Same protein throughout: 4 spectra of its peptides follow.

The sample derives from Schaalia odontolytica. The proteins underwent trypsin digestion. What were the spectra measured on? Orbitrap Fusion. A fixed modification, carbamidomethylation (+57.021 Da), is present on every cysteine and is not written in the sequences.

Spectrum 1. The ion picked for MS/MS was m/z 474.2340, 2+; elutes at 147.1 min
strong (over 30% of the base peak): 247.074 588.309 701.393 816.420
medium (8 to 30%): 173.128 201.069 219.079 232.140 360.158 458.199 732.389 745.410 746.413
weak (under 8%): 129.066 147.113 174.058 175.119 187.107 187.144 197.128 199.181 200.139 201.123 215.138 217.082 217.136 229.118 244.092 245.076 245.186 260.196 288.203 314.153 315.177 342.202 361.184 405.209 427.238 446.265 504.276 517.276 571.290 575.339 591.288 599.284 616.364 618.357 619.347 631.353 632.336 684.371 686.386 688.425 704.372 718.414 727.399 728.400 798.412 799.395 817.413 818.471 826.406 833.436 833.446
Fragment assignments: {"175.119": "y1", "201.123": "DL-CO internal", "219.079": "a2", "229.118": "DL internal", "232.140": "y2", "244.092": "NE internal", "247.074": "b2", "342.202": "DLI internal", "360.158": "b3", "361.184": "y3", "458.199": "y4-NH3", "588.309": "y5", "684.371": "y6-NH3", "701.393": "y6", "798.412": "y7-H2O", "799.395": "y7-NH3", "816.420": "y7"}
Match: MDLINEGR
Probability correct: 99%

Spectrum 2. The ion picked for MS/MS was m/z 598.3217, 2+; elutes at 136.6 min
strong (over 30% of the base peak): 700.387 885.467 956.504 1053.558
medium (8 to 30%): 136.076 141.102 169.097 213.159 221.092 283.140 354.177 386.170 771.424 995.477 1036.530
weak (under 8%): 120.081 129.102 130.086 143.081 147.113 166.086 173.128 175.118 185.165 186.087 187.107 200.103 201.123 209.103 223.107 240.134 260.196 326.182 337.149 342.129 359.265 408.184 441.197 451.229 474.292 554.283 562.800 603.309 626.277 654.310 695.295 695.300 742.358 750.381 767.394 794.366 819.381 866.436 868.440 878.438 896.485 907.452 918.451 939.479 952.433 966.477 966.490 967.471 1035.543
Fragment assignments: {"129.102": "y1-H2O", "130.086": "y1-NH3", "141.102": "AP-CO internal", "143.081": "b2", "147.113": "y1", "169.097": "AP internal", "185.165": "VI-CO internal", "186.087": "AN internal", "213.159": "VI internal", "240.134": "b3", "260.196": "y2", "283.140": "PAN internal", "342.129": "PED internal", "354.177": "APAN internal", "359.265": "y3", "408.184": "b5-NH3", "441.197": "PEDV internal", "451.229": "PANAP internal", "474.292": "y4", "554.283": "y11-NH3^2+", "562.800": "y11^2+", "700.387": "y6", "771.424": "y7", "868.440": "y8-NH3", "885.467": "y8", "939.479": "y9-NH3", "956.504": "y9", "1035.543": "y10-H2O", "1036.530": "y10-NH3", "1053.558": "y10"}
Match: AAPANAPEDVIK
Probability correct: 99%

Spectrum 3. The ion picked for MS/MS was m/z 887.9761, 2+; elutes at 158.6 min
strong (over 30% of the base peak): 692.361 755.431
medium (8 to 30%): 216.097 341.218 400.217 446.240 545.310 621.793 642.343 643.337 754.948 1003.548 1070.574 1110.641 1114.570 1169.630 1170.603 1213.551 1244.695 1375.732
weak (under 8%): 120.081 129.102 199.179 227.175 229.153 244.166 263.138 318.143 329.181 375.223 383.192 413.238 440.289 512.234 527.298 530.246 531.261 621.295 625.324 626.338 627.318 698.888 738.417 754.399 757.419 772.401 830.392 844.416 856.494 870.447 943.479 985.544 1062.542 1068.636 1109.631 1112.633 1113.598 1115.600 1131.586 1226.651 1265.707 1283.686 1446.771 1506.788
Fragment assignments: {"216.097": "b2", "318.143": "PGY internal", "329.181": "b3", "375.223": "y3", "383.192": "b4-NH3", "400.217": "b4", "446.240": "PGYK internal", "531.261": "b5", "545.310": "PGYKV internal", "626.338": "b6-H2O", "627.318": "b6-NH3", "692.361": "y6", "754.399": "b7-H2O", "772.401": "b7", "985.544": "y9-H2O", "1003.548": "y9", "1113.598": "y10-H2O", "1114.570": "y10-NH3", "1131.586": "y10", "1244.695": "y11", "1375.732": "y12", "1446.771": "y13"}
Match: TNLAMLQPTIPGYKVE
Probability correct: 99%

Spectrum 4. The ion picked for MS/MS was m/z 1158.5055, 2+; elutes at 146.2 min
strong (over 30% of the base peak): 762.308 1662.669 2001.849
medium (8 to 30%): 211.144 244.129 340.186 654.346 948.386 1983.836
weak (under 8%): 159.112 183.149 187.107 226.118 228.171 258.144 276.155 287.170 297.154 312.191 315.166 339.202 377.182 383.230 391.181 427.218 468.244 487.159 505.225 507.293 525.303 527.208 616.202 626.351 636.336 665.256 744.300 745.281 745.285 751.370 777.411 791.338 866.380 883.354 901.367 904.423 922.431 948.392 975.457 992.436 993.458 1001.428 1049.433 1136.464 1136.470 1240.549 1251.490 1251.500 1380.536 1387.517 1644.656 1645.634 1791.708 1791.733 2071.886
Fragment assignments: {"159.112": "a2", "183.149": "PL-CO internal", "187.107": "b2", "211.144": "PL internal", "226.118": "b3-H2O", "244.129": "b3", "258.144": "y2-H2O", "276.155": "y2", "287.170": "a4", "297.154": "b4-H2O", "315.166": "b4", "339.202": "GAPL internal", "340.186": "PLE internal", "391.181": "y3", "487.159": "PCND internal", "505.225": "y4", "507.293": "b6-H2O", "525.303": "b6", "527.208": "PGQED internal", "616.202": "PCNDE internal", "626.351": "a7", "636.336": "b7-H2O", "654.346": "b7", "665.256": "y5", "744.300": "y6-H2O", "745.281": "y6-NH3", "762.308": "y6", "948.386": "y7", "1001.428": "y17^2+", "1049.433": "y8", "1136.470": "y9", "1251.490": "y10", "1380.536": "y11", "1644.656": "y14-H2O", "1645.634": "y14-NH3", "1662.669": "y14", "1791.708": "y15", "1983.836": "y17-H2O", "2001.849": "y17"}
Match: SVGAPLEPGQEDSTWPCNDEK
Probability correct: 99%

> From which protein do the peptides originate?
Phosphoenolpyruvate carboxykinase [GTP] (pckG, A0A6N2S620).

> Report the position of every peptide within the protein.
AAPANAPEDVIK (11-22), MDLINEGR (168-175), SVGAPLEPGQEDSTWPCNDEK (183-203), TNLAMLQPTIPGYKVE (278-293).

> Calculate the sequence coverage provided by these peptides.
Covered residues: 57/612 (9%).